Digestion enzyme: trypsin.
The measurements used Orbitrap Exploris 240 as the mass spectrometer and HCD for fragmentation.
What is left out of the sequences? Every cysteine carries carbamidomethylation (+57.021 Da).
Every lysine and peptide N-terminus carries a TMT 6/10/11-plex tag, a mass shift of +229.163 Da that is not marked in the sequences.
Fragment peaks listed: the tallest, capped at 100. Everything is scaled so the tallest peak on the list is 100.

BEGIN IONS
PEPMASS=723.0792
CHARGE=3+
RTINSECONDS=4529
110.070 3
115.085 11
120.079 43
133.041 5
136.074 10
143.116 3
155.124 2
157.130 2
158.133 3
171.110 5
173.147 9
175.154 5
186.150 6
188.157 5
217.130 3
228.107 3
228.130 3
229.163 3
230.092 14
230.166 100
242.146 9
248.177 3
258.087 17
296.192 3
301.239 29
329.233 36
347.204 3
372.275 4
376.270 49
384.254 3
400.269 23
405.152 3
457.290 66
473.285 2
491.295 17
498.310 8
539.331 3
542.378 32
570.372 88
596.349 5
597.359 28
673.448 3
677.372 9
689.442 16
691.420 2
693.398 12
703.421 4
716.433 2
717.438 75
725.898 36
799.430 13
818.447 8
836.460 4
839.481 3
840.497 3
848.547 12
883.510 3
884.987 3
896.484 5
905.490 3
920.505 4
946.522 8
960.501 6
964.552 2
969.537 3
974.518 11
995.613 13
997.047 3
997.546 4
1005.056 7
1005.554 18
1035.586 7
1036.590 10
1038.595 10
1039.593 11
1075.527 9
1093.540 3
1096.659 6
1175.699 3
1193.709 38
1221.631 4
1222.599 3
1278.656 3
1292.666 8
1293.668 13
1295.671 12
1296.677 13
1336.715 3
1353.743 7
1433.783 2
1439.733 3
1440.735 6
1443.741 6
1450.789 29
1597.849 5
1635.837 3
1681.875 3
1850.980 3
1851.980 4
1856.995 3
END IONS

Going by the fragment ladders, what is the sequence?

Given a precursor m/z of 723.0792 and a charge of 3+, the neutral mass equals 2166.216 Da.

y ladder from the C-terminus, baseline water + proton = 19.018:
y1 376.270: +357.252 = K(+229.16)
y2 491.295: +115.025 = D
y3 848.547: +357.252 = K(+229.16)
y4 995.613: +147.066 = F
y5 1096.659: +101.046 = T
y6 1193.709: +97.050 = P
y7 1353.743: +160.034 = C(+57.02)
y8 1450.789: +97.046 = P
y9 1597.849: +147.060 = F
Between the last y ion and the whole peptide (MH+): 569.37 = unidentified residues

b series | from N-terminus | start H+ (1.007):
b1 329.233: +328.226 = V with the terminal +229.16
b2 400.269: +71.036 = A
b3 457.290: +57.021 = G
b4 570.372: +113.082 = L/I
b5 717.438: +147.066 = F
b7 974.518: +257.080 = a gap (could be C(+57.02) + P, in either order)

The match is the peptide VAGIFPCPTFKDK. Its calculated mass is 2166.248 Da. Telling L from I takes more than these masses.

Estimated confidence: 99%
Annotated peaks: 120.08 = immonium F | 133.04 = immonium C(cam) | 143.12 = GI-CO internal | 171.11 = GI internal | 230.09 = PC-CO internal | 230.17 = cleaved tag | 242.15 = AGI internal | 258.09 = PC internal | 301.24 = a1 | 329.23 = b1 | 372.28 = a2 | 376.27 = y1 | 400.27 = b2 | 405.15 = FPC internal | 457.29 = b3 | 473.29 = y2-H2O | 491.30 = y2 | 498.31 = y4^2 | 542.38 = a4 | 570.37 = b4 | 597.36 = y6^2 | 677.37 = y7^2 | 689.44 = a5 | 703.42 = PTFK internal | 717.44 = b5 | 725.90 = y8^2 | 799.43 = y9^2 | 818.45 = PTFKD internal | 848.55 = y3 | 896.48 = b12^2 | 946.52 = a7 | 960.50 = PCPTFK internal | 974.52 = b7 | 995.61 = y4 | 1096.66 = y5 | 1175.70 = y6-H2O | 1193.71 = y6 | 1336.72 = y7-NH3 | 1353.74 = y7 | 1450.79 = y8 | 1597.85 = y9